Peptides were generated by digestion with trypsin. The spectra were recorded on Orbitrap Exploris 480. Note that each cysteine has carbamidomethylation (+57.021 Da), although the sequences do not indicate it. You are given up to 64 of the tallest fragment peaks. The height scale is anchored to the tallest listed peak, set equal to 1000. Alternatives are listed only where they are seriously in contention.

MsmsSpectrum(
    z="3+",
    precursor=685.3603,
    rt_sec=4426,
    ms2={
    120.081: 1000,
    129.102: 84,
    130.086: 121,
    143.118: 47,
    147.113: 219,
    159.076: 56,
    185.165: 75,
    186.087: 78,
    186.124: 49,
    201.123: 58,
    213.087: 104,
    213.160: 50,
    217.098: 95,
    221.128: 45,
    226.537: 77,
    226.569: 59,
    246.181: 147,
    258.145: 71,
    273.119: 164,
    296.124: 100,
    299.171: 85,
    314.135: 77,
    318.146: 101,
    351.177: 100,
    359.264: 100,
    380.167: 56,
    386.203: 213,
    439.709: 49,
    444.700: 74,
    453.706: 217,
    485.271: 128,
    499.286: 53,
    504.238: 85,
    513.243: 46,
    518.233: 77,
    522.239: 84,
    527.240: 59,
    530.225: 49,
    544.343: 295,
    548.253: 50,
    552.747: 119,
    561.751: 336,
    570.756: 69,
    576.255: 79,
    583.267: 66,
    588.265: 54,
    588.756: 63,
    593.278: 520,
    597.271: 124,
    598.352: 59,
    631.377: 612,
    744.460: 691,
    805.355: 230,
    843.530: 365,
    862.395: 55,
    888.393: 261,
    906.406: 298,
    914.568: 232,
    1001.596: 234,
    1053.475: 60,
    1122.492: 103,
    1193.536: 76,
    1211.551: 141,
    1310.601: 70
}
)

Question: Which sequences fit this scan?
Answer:
#1 NVHGNAPDTFSAVLSGQLVK, 99%

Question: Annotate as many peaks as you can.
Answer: 120.081 is Imm-F, 129.102 is y1-H2O, 130.086 is y1-NH3, 147.113 is y1, 159.076 is SA internal, 185.165 is VL-CO internal, 186.087 is NA internal, 186.124 is a2, 201.123 is LS internal, 213.087 is PD internal, 213.160 is VL internal, 246.181 is y2, 258.145 is SAV internal, 273.119 is SGQ internal, 296.124 is PDT-H2O internal, 299.171 is GQL internal, 314.135 is PDT internal, 351.177 is b3, 359.264 is y3, 380.167 is HGNA internal, 386.203 is LSGQ internal, 444.700 is b9-H2O²⁺, 453.706 is b9²⁺, 518.233 is b10-H2O²⁺, 522.239 is b5, 527.240 is b10²⁺, 544.343 is y5, 561.751 is b11-H2O²⁺, 570.756 is b11²⁺, 576.255 is b6-NH3, 593.278 is b6, 597.271 is b12-H2O²⁺, 631.377 is y6, 744.460 is y7, 805.355 is b8, 843.530 is y8, 888.393 is b9-H2O, 906.406 is b9, 914.568 is y9, 1001.596 is y10, 1053.475 is b10, 1122.492 is b11-H2O, 1193.536 is b12-H2O, 1211.551 is b12, 1310.601 is b13

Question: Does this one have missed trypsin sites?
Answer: The peptide contains none.

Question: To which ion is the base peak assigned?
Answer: The ion at m/z 120.081 is Imm-F, corresponding to the immonium ion of phenylalanine.

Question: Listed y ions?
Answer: y1, y2, y3, y5, y6, y7, y8, y9 and y10.